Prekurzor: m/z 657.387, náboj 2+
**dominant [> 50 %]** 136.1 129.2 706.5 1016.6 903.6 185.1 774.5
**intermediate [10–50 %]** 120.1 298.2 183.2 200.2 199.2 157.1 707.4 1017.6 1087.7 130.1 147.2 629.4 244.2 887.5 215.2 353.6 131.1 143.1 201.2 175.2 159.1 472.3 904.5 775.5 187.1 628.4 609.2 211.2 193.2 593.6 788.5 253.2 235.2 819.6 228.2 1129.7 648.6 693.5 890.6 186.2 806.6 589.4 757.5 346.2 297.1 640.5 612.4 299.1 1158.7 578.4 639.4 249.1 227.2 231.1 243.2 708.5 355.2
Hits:
1) LAILEGQLESIK (secure)
Mods: none
Chemical formula: C59H104N14O19
Calculated mass: 1312.7602 Da
Explained intensity: 32%
Protein: Uncharacterized protein (A0A913WWE5)
Taxon: Exaiptasia diaphana
Measured neutral mass: 1312.759 Da
Residues the ladder does not order: L1-A2, G6-Q7, L8-I11
Peak identities: 129.2 [y1-H2O]; 147.2 [y1]; 157.1 [a2]; 185.1 [b2]; 243.2 [y2-NH3]; 298.2 [b3]; 589.4 [y5]; 648.6 [precursor-H2O^2]; 774.5 [y7]; 775.5 [y7+i]; 903.6 [y8]; 904.5 [y8+i]; 1016.6 [y9]; 1017.6 [y9+i]; 1129.7 [y10]

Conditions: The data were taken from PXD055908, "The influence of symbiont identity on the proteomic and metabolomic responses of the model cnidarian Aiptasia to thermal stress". Source organism: Exaiptasia diaphana. Proteins were digested with trypsin. Acquired on Orbitrap Fusion Lumos with HCD. Fragment tolerance: 0.5 m/z.